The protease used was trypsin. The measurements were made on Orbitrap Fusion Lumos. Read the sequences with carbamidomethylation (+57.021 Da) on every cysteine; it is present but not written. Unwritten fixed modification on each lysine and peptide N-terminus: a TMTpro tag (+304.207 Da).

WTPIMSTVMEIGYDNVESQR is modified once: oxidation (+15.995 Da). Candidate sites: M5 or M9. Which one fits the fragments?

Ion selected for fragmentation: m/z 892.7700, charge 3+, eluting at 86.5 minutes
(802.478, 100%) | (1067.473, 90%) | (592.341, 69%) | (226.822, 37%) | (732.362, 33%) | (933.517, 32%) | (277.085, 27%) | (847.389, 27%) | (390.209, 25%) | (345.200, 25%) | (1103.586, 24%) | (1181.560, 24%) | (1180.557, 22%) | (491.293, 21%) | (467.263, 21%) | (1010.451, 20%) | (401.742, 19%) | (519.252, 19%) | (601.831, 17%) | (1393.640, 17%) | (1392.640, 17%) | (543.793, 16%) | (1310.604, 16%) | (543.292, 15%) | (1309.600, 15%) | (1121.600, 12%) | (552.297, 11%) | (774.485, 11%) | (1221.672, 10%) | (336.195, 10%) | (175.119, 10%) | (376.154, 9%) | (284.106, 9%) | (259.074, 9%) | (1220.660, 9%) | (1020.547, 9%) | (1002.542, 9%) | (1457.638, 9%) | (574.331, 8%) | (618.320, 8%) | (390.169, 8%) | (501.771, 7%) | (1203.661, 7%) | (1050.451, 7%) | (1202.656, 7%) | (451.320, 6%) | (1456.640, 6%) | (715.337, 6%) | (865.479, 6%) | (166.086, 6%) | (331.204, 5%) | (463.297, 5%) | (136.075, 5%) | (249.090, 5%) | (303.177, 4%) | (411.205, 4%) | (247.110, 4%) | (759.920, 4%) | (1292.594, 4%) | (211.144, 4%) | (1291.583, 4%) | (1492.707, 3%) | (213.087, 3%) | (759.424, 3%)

Assigned site M9: WTPIMSTVM(ox)EIGYDNVESQR. It is M9, and not M5, that fits b5 at 933.517, b7 at 1121.600 and b8 at 1220.660.

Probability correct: 99%
Interpreted peaks:
immonium Y 136.075
y1 175.119
internal PI 211.144
internal VM(ox) 247.110
internal M(ox)E-CO 249.090
internal M(ox)E-H2O 259.074
internal M(ox)E 277.085
y2 303.177
internal VM(ox)E 376.154
internal M(ox)EI 390.169
y3 390.209
a1 463.297
b1 491.293
y4 519.252
b2-H2O 574.331
b2 592.341
y5 618.320
y6-NH3 715.337
y6 732.362
a4 774.485
b4 802.478
y7 847.389
b5 933.517
b6-H2O 1002.542
y8 1010.451
b6 1020.547
y9-NH3 1050.451
y9 1067.473
b7-H2O 1103.586
b7 1121.600
y10 1180.557
y10 M+1 1181.560
b8-H2O 1202.656
b8-H2O M+1 1203.661
b8 1220.660
b8 M+1 1221.672
y11-H2O 1291.583
y11-H2O M+1 1292.594
y11 1309.600
y11 M+1 1310.604
y12-CH4SO 1392.640
y12-CH4SO M+1 1393.640
y12 1456.640
y12 M+1 1457.638